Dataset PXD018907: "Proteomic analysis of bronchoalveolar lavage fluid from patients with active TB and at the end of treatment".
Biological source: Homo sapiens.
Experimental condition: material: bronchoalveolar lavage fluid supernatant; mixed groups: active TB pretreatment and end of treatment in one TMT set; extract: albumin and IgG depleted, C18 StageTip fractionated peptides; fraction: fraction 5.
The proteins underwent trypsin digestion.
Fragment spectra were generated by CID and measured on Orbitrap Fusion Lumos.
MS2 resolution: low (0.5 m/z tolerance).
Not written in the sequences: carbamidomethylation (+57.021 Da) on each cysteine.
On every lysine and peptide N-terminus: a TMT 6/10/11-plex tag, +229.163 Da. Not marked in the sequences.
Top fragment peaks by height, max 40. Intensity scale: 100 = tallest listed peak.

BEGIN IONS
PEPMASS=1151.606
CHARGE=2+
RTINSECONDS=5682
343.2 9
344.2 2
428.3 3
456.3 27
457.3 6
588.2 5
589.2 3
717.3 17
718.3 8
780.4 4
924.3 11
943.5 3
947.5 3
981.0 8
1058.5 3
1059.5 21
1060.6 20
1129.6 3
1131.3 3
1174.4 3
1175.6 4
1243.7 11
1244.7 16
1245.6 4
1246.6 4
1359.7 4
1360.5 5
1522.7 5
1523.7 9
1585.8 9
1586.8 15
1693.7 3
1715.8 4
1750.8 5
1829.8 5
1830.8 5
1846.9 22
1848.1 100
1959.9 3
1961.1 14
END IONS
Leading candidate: IIPGGIYNADLNDEWVQR
Confidence: 99%
Competing matches: none
Theoretical neutral mass: 2301.1956 Da; Bonds covered: 8 of 17; Protein: Cystatin-SN (CST1, P01037); Species: Homo sapiens; Measured neutral mass: 2301.197 Da
Peak labels: {"588.2": "y4", "717.3": "y5 +E", "1059.5": "y8 +LND", "1174.4": "y9 +D", "1359.7": "y11 +NA", "1522.7": "y12 +Y", "1846.9": "y16", "924.3": "y16(2+)", "1959.9": "y17 +I", "343.2": "b1 +I", "456.3": "b2 +I", "780.4": "b6", "943.5": "b7 +Y", "1243.7": "b10 +NAD", "1585.8": "b13 +LND", "1829.8": "y16-NH3", "428.3": "a2", "457.3": "b2 iso1", "589.2": "y4 iso1", "718.3": "y5 iso1", "1830.8": "y16-NH3 iso1"}